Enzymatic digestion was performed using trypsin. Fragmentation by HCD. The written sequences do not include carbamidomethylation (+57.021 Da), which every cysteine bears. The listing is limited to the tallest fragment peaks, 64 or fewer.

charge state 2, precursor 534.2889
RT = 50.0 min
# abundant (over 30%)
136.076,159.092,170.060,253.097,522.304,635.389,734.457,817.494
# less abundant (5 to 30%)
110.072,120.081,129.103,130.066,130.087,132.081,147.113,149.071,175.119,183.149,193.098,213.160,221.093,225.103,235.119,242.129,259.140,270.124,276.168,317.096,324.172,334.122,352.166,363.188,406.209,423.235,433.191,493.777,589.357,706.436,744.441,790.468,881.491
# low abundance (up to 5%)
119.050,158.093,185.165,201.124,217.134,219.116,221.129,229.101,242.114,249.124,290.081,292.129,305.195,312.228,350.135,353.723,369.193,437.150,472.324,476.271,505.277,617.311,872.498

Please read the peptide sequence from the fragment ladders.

Neutral mass 1066.563 Da (precursor m/z 534.2889, 2+).

Start at 19.018 (water plus a proton) and follow the y series from the C-terminus:
y1 175.119: +156.101 = R
y2 276.168: +101.049 = T
y3 423.235: +147.067 = F
y4 522.304: +99.069 = V
y5 635.389: +113.085 = L/I
y6 734.457: +99.068 = V
y7 881.491: +147.034 = M(+15.99)
Mass difference, last y ion to MH+: 186.08 = W

Beginning at a proton (1.007), read the b ions from the N-terminus:
b2 334.122: +333.115 = possibly M(+15.99) + W
b3 433.191: +99.069 = V

Matched peptide: WM[Oxidation]VIVFTR. Calculated mass: 1066.563 Da. The ladders do not distinguish L from I.

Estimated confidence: 99%
Ions assigned:
m/z 120.081: F immonium
m/z 158.093: y1-NH3
m/z 159.092: W immonium
m/z 175.119: y1
m/z 185.165: int VI-CO
m/z 213.160: int VI
m/z 221.129: int FT-CO
m/z 249.124: int FT
m/z 259.140: y2-NH3
m/z 270.124: b2-CH4SO
m/z 276.168: y2
m/z 312.228: int VIV
m/z 334.122: b2
m/z 369.193: b3-CH4SO
m/z 406.209: y3-NH3
m/z 423.235: y3
m/z 433.191: b3
m/z 505.277: y4-NH3
m/z 522.304: y4
m/z 635.389: y5
m/z 734.457: y6
m/z 817.494: y7-CH4SO
m/z 881.491: y7
Likely interfering peptide: CEFQDAYVLLSEK (3+, m/z 534.59): y1 147.113, b2 290.081, y3 363.188, b3 437.150, y4 476.271, y5 589.357